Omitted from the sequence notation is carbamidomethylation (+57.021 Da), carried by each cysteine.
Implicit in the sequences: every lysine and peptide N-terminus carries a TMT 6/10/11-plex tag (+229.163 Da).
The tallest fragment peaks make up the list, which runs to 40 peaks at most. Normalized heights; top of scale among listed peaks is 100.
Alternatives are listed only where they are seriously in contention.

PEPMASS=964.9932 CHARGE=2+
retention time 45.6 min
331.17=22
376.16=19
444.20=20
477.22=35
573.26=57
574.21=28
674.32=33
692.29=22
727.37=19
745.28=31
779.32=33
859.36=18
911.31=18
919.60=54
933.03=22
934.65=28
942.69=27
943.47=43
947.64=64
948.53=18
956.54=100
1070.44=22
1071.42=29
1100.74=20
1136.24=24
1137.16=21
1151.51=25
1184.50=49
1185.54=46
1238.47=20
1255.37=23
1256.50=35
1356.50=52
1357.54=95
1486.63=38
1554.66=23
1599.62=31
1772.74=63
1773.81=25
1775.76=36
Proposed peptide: TLETANCMSSQTK (0.99)
Mods: only the fixed ones | Chemical formula: C73[13C]8H139N19[15N]2O28S2 | Monoisotopic mass: 1927.9749 Da | Backbone bonds with an ion: 10 of 12 | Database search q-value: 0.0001 | Protein: Carnitine O-palmitoyltransferase 1, liver isoform (CPT1A, P50416) | Residues: 90-102 | Taxon: Homo sapiens | Observed mass: 1927.972 Da
Labelled peaks:
b3: 573.26
y10: 1356.50
y8: 1184.50
y8 13C: 1185.54
y2: 477.22
y5: 779.32
b4: 674.32
b5: 745.28
b3 13C: 574.21
y9: 1255.37
b1: 331.17
y4: 692.29
y7: 1070.44
b2: 444.20
y9-NH3: 1238.47
b5-H2O: 727.37
y1: 376.16
b6: 859.36

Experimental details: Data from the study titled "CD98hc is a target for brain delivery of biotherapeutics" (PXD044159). The sample under study is from Homo sapiens. Proteins were subjected to digestion with trypsin. Spectra were acquired by CID fragmentation; the instrument was Orbitrap Fusion. Fragment m/z values are accurate only to about 0.5.